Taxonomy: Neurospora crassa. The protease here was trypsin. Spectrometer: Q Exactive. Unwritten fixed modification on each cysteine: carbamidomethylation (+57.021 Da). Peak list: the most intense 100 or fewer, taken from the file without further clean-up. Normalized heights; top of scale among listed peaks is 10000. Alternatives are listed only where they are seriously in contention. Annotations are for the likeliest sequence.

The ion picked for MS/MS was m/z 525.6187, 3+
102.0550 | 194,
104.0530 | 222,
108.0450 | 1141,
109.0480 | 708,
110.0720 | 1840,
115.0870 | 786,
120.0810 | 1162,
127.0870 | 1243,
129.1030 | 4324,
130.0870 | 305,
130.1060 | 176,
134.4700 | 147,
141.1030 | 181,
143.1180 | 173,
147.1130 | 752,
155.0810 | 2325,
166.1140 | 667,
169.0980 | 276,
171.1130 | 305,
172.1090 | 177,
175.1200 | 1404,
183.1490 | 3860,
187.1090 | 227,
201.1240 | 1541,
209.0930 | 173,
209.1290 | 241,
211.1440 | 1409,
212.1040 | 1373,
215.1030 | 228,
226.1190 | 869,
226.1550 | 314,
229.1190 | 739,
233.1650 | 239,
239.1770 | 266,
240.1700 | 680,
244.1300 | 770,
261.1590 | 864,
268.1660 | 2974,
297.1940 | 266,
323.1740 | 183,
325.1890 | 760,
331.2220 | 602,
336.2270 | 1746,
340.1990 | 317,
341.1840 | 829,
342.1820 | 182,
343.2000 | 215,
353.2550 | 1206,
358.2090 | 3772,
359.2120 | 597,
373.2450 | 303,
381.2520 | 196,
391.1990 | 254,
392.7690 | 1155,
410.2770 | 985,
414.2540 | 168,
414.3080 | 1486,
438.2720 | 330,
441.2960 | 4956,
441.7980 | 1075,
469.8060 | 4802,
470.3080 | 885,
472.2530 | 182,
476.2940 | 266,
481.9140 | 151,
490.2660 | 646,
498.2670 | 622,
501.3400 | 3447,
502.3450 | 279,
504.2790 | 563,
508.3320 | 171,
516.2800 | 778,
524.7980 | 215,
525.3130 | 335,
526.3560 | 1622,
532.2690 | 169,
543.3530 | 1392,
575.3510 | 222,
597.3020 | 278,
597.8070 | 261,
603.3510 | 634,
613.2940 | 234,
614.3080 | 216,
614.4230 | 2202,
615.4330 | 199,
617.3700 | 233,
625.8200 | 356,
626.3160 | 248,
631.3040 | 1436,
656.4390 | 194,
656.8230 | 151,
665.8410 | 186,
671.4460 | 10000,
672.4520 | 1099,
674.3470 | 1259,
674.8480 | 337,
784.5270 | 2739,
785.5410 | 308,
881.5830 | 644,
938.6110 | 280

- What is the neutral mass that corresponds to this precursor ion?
  That works out to 1573.834 Da: (m/z − 1.00728) × 3.

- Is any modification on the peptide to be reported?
  No, there is none to report.

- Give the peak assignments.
  147.11 y1 +K; 261.16 y2 +N; 358.21 y3 +P; 516.28 y5 +GT; 631.30 y6 +D; 215.10 b2 +VD; 343.20 b3 +K; 490.27 b4 +F; 603.35 b5 +L; 129.10 y1-H2O; 130.09 y1-NH3; 244.13 y2-NH3; 340.20 y3-H2O; 341.18 y3-NH3; 498.27 y5-H2O; 613.29 y6-H2O; 325.19 b3-H2O; 472.25 b4-H2O; 187.11 a2; 120.08 imm(F); 130.11 y1-H2O M+1; 359.21 y3 M+1

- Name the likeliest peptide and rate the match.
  {"VDKFLIDLDGTPNK": "firm, 99%"}

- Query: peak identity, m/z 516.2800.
  m/z 516.2800 is labelled y5, which refers to the last 5 residues (GTPNK), charge 1+.

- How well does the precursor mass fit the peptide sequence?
  Theoretical m/z = 525.6190, thus error = -0.6 ppm.

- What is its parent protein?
  Enolase (emp-7, Q7RV85), residues 90 to 103.